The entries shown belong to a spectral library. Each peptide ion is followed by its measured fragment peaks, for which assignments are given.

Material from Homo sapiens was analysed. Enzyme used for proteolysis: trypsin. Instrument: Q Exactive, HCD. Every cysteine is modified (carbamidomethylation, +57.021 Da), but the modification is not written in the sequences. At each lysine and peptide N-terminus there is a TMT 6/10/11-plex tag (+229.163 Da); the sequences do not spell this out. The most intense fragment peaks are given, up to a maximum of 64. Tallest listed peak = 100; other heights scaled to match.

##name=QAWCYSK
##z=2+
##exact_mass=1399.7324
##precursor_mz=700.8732
m/z, rel. int., annotation
133.04, 2, C(cam) immonium
159.09, 2, W immonium
173.15, 6, 
175.12, 1, 
175.16, 3, 
176.16, 12, 
186.15, 4, 
188.16, 7, 
230.17, 100, whole tag
247.20, 8, 
248.18, 5, 
296.11, 1, 
305.18, 1, 
330.23, 36, a1
347.12, 2, int WC
357.23, 2, 
358.23, 72, b1
371.72, 2, 
376.28, 26, y1
401.27, 14, a2
418.15, 2, int AWC
429.27, 45, b2
463.31, 31, y2
560.81, 2, 
564.26, 2, 
587.35, 12, a3
600.36, 6, 
603.40, 4, 
615.35, 20, b3
626.37, 26, y3
668.84, 2, 
677.35, 7, 
684.37, 5, 
691.87, 2, p-H2O^2+
692.36, 6, p-NH3^2+
747.38, 8, a4
768.40, 2, y4-H2O
775.38, 20, b4
776.42, 5, 
786.40, 35, y4
814.35, 2, 
815.48, 4, 
816.48, 5, 
847.43, 2, 
886.39, 2, 
889.49, 2, 
891.50, 1, 
910.44, 5, a5
938.44, 9, b5
955.45, 2, y5-NH3
972.48, 24, y5
997.48, 2, a6
1008.47, 1, 
1018.54, 3, 
1019.55, 5, 
1025.47, 2, b6
1043.52, 34, y6
1086.48, 1, 
1171.57, 8, 
1225.59, 5, 
1226.58, 6, 
1242.61, 28, 
1243.61, 53, 
1246.62, 18, 
//
Est. probability: 99%